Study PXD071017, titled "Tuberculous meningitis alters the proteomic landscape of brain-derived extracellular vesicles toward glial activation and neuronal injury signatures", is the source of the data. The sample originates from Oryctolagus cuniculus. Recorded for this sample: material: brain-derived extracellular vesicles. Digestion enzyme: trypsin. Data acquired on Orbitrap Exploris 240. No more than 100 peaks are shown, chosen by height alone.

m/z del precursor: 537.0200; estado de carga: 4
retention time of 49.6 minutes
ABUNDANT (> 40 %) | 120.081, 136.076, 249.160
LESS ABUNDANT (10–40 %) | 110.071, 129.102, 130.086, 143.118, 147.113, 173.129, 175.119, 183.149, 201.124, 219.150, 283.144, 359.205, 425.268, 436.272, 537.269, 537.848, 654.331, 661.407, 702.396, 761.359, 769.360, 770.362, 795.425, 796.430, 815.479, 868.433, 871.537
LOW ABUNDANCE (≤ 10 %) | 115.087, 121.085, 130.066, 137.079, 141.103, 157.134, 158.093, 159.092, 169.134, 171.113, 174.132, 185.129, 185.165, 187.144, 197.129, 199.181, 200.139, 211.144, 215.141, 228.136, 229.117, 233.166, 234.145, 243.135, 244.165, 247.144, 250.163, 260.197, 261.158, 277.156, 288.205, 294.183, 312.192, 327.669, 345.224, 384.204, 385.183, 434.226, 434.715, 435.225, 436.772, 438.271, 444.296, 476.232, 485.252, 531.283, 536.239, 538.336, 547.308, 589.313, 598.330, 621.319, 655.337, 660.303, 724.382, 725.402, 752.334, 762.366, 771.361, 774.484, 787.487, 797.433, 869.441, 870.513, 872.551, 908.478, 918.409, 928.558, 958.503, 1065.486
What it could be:
#1 VFFVHEGYQGLVDGGDHIR (prob. 0.90)
Modifications: none | Formula: C98H141N27O28 | Precursor error: +3.2 ppm | Bond coverage: 7 of 18 | Neutral mass: 2144.051 Da
Annotation:
110.071	immonium H
120.081	immonium F
121.085	immonium F 13C
136.076	immonium Y
137.079	immonium Y 13C
158.093	y1-NH3
175.119	y1
219.150	a2
247.144	b2
288.205	y2
327.669	y6^2
384.204	FVH internal
385.183	y7^2
425.268	y3
434.715	y8^2
654.331	y6
655.337	y6 13C
752.334	y7-NH3
769.360	y7
770.362	y7 13C
771.361	y7 13C2
868.433	y8
869.441	y8 13C